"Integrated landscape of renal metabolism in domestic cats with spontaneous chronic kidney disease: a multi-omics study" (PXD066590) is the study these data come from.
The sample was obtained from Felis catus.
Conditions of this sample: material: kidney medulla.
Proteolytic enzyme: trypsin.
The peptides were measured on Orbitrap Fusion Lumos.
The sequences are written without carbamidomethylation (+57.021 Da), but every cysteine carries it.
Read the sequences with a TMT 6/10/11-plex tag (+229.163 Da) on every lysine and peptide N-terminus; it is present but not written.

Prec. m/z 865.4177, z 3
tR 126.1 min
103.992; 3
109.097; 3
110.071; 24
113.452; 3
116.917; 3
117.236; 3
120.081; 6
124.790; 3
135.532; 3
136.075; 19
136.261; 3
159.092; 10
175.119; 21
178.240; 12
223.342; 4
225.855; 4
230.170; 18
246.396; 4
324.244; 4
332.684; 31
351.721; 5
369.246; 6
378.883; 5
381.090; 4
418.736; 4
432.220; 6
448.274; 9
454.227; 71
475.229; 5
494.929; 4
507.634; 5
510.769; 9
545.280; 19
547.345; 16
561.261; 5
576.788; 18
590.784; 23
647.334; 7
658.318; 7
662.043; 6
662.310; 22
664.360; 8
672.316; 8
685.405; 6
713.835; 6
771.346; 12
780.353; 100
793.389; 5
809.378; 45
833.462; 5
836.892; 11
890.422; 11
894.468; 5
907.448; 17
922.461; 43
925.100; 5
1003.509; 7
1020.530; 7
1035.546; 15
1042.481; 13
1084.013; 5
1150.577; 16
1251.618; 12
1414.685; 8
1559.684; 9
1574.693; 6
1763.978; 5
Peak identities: 120.081 = imm. F, 136.075 = imm. Y, 175.119 = y1, 230.170 = intact tag, 332.684 = b3^2+, 432.220 = y3, 454.227 = b5^2+, 510.769 = b6^2+, 561.261 = y4, 590.784 = b7^2+, 647.334 = b3-NH3, 662.310 = y5, 664.360 = b3, 672.316 = b8^2+, 713.835 = b9-H2O^2+, 771.346 = b10-H2O^2+, 780.353 = b10^2+, 809.378 = y6, 836.892 = b11^2+, 890.422 = b5-NH3, 907.448 = b5, 922.461 = y7, 1003.509 = b6-NH3, 1020.530 = b6, 1035.546 = y8, 1150.577 = y9, 1251.618 = y10, 1414.685 = y11
Interpretation: RYDQDLCYTDILFTEQER, 99%
Calculated mass: 2593.2322 Da; Mass error: -0.3 ppm; Cleavages seen: 13 of 17; Protein: 116 kDa U5 small nuclear ribonucleoprotein component (EFTUD2, A0ABI7WSW4); Organism: Felis catus